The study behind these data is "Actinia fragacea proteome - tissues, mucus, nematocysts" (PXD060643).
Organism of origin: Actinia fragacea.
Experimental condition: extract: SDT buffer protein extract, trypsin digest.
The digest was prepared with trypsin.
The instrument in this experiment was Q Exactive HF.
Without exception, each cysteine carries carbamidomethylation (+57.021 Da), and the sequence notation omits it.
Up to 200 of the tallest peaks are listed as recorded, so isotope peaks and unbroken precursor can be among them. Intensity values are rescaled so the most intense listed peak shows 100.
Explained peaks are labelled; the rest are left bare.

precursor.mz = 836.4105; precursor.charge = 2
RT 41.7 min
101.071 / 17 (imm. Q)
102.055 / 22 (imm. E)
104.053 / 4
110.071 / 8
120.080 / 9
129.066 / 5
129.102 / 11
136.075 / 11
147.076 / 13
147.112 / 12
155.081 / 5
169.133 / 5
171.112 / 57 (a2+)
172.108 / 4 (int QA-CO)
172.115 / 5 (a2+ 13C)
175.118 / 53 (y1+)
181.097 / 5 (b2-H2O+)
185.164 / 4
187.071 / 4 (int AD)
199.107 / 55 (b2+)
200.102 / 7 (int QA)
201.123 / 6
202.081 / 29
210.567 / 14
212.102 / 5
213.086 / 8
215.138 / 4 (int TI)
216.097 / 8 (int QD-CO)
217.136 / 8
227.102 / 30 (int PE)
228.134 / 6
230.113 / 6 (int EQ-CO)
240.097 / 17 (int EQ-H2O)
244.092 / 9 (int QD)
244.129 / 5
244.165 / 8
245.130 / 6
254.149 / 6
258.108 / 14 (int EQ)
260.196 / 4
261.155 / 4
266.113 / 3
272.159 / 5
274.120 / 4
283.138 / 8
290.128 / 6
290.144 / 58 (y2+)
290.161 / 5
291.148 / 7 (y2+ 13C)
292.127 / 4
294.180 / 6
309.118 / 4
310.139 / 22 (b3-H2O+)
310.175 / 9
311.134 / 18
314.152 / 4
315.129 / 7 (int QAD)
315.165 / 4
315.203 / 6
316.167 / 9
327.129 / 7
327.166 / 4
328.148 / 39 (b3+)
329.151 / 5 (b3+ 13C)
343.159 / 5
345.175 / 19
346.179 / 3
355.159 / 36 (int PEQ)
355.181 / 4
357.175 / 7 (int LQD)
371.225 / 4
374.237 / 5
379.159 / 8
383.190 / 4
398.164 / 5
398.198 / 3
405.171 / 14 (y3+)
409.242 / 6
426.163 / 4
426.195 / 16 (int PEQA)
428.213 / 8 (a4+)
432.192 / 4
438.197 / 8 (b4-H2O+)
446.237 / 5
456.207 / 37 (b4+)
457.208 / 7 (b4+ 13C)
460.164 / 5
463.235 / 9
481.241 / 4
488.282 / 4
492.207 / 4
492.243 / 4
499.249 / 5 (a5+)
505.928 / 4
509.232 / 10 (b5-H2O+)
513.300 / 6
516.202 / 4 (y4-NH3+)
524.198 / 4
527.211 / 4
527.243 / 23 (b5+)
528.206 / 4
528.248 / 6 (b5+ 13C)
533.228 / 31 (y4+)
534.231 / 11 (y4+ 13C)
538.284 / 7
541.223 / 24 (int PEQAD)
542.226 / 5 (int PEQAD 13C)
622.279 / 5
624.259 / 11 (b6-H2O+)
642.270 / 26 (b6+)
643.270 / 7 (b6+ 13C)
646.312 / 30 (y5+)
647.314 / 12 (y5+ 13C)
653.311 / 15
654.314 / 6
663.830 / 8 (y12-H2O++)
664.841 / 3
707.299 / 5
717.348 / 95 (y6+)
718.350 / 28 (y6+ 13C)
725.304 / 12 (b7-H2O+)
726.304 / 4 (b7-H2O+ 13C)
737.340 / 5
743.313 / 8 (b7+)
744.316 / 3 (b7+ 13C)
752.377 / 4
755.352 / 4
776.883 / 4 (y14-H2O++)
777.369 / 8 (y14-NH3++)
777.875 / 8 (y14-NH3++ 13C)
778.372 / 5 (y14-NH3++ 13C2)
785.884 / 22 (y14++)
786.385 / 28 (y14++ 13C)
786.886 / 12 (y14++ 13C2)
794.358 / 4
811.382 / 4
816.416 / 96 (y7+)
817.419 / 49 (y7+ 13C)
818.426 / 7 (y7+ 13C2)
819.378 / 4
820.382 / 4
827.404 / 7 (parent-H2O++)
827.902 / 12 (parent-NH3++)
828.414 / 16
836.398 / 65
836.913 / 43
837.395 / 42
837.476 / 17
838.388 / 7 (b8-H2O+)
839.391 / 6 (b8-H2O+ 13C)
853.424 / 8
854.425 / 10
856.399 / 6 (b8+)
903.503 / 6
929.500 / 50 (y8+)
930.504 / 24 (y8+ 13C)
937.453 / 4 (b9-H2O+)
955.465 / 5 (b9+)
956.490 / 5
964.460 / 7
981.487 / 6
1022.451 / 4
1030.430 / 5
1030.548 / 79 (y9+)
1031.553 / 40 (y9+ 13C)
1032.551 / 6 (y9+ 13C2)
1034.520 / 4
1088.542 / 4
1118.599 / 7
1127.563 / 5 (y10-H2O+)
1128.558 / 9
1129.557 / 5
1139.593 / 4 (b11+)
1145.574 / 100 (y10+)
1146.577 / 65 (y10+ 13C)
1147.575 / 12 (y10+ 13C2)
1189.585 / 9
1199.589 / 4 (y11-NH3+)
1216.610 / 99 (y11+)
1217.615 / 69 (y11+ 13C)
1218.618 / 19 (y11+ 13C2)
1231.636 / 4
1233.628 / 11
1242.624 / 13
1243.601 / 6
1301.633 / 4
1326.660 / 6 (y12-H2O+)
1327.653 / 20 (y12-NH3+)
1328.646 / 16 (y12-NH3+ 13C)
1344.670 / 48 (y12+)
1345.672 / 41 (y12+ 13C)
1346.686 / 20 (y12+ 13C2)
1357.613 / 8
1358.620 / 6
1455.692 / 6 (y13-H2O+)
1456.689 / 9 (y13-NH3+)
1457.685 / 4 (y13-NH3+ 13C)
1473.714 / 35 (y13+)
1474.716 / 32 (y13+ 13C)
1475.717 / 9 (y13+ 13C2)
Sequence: TPEQADTIVALQDDR (confidence 99%)
Precursor mass error: -2.8 ppm | Cleavages seen: 14 of 14